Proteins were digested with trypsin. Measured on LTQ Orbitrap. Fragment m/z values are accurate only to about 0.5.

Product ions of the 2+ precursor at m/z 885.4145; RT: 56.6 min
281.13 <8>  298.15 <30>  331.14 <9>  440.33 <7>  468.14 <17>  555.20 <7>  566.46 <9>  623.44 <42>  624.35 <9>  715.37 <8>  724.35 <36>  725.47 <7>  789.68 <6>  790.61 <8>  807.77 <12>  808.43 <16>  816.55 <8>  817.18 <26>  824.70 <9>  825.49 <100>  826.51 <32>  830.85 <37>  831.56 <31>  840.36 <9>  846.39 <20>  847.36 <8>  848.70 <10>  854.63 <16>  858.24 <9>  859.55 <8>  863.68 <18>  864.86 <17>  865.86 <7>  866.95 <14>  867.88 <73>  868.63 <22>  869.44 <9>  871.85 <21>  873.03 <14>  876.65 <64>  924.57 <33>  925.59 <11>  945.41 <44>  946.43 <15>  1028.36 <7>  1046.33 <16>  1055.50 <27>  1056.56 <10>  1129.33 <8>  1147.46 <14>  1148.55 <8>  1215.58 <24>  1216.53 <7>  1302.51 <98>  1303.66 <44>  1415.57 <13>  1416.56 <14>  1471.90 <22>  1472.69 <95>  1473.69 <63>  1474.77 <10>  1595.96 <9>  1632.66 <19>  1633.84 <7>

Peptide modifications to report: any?
Yes. To report: carbamidomethylation on C2, carbamidomethylation on C6 and a heavy SILAC label on R16.

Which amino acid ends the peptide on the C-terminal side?
Arginine (R).

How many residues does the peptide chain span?
A total of 16 residues.

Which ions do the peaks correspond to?
| m/z | ion |
|---|---|
| 566.46 | y5 |
| 623.44 | y6 |
| 724.35 | y7 |
| 825.49 | y8 |
| 924.57 | y9 |
| 1055.50 | y10 |
| 1215.58 | y11 |
| 1302.51 | y12 |
| 1415.57 | y13 |
| 1472.69 | y14 |
| 1632.66 | y15 |
| 817.18 | y15^2 |
| 298.15 | b2 |
| 468.14 | b4 |
| 555.20 | b5 |
| 715.37 | b6 |
| 846.39 | b7 |
| 945.41 | b8 |
| 1046.33 | b9 |
| 1147.46 | b10 |
| 281.13 | b2-NH3 |
| 1028.36 | b9-H2O |
| 1129.33 | b10-H2O |
| 440.33 | a4 |
| 876.65 | p-H2O^2 |
| 624.35 | y6 13C |
| 725.47 | y7 13C |
| 826.51 | y8 13C |
| 847.36 | b7 13C |
| 925.59 | y9 13C |
| 946.43 | b8 13C |
| 1056.56 | y10 13C |
| 1148.55 | b10 13C |
| 1216.53 | y11 13C |
| 1303.66 | y12 13C |
| 1416.56 | y13 13C |
| 1473.69 | y14 13C |
| 1633.84 | y15 13C |

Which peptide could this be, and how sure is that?
HC[+57.0215]GISC[+57.0215]MVTTGGTNLR[+6.0201], probability 99%

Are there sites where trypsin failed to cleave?
Missed cleavages: none.

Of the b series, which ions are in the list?
b2, b4, b5, b6, b7, b8, b9 and b10.

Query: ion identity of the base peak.
m/z 825.49 is due to y8, that is, the last 8 residues (TTGGTNLR), charge 1+.

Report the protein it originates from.
ATP-dependent RNA helicase DHH1 (DHH1, P39517), residues 140 to 155.